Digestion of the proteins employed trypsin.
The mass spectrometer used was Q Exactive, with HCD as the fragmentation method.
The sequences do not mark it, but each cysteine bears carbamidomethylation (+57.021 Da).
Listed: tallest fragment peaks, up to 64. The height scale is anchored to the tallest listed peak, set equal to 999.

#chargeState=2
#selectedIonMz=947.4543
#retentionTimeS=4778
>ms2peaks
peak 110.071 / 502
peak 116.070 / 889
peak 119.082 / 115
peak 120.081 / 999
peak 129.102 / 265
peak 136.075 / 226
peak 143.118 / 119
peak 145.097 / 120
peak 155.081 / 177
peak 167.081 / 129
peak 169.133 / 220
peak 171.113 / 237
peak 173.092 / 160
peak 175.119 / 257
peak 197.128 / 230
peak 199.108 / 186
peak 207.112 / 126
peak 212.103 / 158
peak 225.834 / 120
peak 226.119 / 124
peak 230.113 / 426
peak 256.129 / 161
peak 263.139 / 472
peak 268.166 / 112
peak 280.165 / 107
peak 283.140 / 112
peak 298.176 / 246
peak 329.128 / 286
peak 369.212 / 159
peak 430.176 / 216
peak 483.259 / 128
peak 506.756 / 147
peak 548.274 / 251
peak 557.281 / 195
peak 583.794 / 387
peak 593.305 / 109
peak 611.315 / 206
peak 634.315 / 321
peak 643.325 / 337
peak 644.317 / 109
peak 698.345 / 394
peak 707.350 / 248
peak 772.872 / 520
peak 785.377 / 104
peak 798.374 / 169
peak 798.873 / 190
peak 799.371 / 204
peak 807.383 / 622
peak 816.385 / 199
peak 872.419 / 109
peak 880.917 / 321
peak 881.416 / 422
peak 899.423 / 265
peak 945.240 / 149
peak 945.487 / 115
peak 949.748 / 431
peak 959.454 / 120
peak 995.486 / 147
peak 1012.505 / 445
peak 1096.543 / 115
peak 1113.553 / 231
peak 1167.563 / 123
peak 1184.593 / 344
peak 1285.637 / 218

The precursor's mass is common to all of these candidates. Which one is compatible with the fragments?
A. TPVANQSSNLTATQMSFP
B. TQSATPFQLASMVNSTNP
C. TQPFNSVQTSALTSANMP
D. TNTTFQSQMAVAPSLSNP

Chosen: A (TPVANQSSNLTATQMSFP).

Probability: 0.98
Peak annotations:
116.07: y(1)
120.08: imm F
145.10: internal TA-CO
155.08: internal TA-H2O
169.13: internal PV-CO
171.11: a(2)
173.09: internal TA
197.13: internal PV
199.11: b(2)
212.10: internal TQ-H2O
230.11: internal TQ
263.14: y(2)
268.17: internal PVA
280.17: b(3)-H2O
298.18: b(3)
369.21: b(4)
483.26: b(5)
593.31: b(6)-H2O
611.32: b(6)
698.35: b(7)
785.38: b(8)
881.42: b(9)-H2O
899.42: b(9)
995.49: y(9)
1012.51: b(10)
1113.55: b(11)
1167.56: b(12)-NH3
1184.59: b(12)
1285.64: b(13)